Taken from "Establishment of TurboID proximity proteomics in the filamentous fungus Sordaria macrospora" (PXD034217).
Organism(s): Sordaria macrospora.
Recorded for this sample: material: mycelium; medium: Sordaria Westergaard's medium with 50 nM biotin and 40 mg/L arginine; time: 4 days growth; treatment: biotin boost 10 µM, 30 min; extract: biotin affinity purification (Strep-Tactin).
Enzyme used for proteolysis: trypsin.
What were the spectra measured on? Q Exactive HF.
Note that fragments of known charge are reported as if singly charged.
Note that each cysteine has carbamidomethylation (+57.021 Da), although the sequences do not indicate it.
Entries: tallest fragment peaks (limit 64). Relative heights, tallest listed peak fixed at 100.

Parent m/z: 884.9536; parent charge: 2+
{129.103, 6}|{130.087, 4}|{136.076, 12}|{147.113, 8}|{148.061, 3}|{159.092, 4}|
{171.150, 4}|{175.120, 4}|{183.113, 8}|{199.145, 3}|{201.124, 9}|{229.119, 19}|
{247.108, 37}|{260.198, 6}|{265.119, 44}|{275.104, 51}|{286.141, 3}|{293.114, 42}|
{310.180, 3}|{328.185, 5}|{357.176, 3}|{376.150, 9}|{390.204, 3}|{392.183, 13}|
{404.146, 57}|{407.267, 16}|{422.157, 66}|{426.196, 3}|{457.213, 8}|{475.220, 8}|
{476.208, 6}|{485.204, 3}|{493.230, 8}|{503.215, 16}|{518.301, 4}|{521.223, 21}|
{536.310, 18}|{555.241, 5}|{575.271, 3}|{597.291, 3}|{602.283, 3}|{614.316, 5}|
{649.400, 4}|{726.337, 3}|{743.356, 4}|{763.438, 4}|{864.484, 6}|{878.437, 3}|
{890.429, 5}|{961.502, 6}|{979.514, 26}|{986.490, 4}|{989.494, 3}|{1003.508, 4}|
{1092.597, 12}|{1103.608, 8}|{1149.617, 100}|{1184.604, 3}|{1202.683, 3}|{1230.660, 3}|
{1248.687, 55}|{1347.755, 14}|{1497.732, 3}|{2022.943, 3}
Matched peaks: y1 (147.113) | y2 (260.198) | y3 (407.267) | y4 (536.310) | y5 (649.400) | y6 (763.438) | y7 (864.484) | y8 (979.514) | y9 (1092.597) | y10 (1149.617) | y11 (1248.687) | y12 (1347.755) | b2 (293.114) | b3 (422.157) | b4 (521.223) | y1-H2O (129.103) | y1-NH3 (130.087) | y4-H2O (518.301) | y8-H2O (961.502) | b2-H2O (275.104) | b3-H2O (404.146) | b4-H2O (503.215) | b5-H2O (602.283) | a2 (265.119) | a4 (493.230) | int. VV-CO (171.150) | int. VV (199.145) | int. EV-CO (201.124) | int. EV (229.119) | int. GLS[+27.9949] (286.141) | int. EVV-H2O (310.180) | int. EVV (328.185) | int. NIE (357.176) | int. IEF (390.204) | int. YEV (392.183) | imm Y (136.076)
Potential peptides:
1. EYEVVGLS[+27.9949]TNIEFLK	90%
Modified residues: formylation on S8 | Formula: C81H125N17O27 | Matched intensity: 81% | Backbone bonds with an ion: 13 of 14 | Order taken from the database: E1-Y2